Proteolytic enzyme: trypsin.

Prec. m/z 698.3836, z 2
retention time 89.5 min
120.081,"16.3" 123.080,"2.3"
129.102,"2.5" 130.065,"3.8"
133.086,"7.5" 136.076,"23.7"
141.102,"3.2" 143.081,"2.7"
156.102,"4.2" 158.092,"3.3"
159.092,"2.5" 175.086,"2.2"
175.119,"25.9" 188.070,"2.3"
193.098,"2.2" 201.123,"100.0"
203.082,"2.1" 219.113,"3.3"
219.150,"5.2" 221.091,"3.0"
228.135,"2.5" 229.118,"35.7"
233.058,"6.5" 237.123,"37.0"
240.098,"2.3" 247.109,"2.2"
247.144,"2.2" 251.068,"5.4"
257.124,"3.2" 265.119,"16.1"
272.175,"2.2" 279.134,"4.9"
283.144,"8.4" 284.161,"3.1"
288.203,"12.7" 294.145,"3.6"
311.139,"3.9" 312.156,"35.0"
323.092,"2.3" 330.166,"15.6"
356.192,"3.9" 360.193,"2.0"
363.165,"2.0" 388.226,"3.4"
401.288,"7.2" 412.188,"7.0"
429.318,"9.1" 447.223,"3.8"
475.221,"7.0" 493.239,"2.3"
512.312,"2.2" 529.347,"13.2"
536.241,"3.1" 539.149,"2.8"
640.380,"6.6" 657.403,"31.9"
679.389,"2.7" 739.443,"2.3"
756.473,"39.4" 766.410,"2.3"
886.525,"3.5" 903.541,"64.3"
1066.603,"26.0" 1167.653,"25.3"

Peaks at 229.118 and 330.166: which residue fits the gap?
Gap of 101.048 observed, consistent with residue mass 101.048 for threonine (T).

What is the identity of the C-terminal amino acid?
Arginine (R).

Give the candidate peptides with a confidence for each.
#1 DITYFVQQLLR (0.99)

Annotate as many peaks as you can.
immonium F = 120.08 | immonium Y = 136.08 | y1-NH3 = 158.09 | y1 = 175.12 | a2 = 201.12 | internal FV-CO = 219.15 | internal VQ = 228.14 | b2 = 229.12 | internal TY-CO = 237.12 | internal TY-H2O = 247.11 | internal FV = 247.14 | internal QQ = 257.12 | internal TY = 265.12 | internal YF-CO = 283.14 | y2 = 288.20 | internal YF = 311.14 | b3-H2O = 312.16 | b3 = 330.17 | internal VQQ = 356.19 | y3 = 401.29 | internal TYF = 412.19 | b4-H2O = 475.22 | y4 = 529.35 | y5-NH3 = 640.38 | y5 = 657.40 | y6-NH3 = 739.44 | y6 = 756.47 | y7 = 903.54 | y8 = 1066.60 | y9 = 1167.65

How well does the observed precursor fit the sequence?
Since the calculated m/z is 698.3852, the error works out to -2.3 ppm.